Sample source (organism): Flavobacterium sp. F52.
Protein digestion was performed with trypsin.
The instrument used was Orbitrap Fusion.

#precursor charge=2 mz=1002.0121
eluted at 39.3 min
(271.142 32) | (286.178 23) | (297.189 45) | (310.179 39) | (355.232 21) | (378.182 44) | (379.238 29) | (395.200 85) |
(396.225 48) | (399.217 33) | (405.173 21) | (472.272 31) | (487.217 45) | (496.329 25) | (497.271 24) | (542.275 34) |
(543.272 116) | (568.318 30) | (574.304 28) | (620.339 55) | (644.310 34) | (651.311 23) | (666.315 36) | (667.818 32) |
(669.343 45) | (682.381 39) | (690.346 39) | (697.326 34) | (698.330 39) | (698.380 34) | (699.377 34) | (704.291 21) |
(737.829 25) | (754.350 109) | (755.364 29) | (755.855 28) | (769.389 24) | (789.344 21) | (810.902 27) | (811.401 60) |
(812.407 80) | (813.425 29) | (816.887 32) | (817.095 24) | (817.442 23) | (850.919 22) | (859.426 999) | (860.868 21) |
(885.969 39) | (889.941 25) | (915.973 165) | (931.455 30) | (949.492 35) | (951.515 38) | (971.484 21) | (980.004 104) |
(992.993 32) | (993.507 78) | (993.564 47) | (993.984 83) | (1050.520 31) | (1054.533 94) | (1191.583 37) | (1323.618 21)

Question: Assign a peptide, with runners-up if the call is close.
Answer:
* TAIPINAMHGDLQVFGYR (0.99)

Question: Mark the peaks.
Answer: [(286.18, "b3"), (378.18, "y3-NH3"), (395.20, "y3"), (396.23, "PINA internal"), (542.28, "y4"), (697.33, "y12(2+)"), (754.35, "y13(2+)"), (769.39, "y6"), (810.90, "y14(2+)"), (850.92, "y15-NH3(2+)"), (859.43, "y15(2+)"), (915.97, "y16(2+)"), (949.49, "b9"), (992.99, "parent-H2O(2+)"), (993.51, "parent-NH3(2+)"), (1054.53, "y9"), (1191.58, "y10")]

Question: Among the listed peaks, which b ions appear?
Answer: b3 and b9.

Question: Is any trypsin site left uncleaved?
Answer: Zero.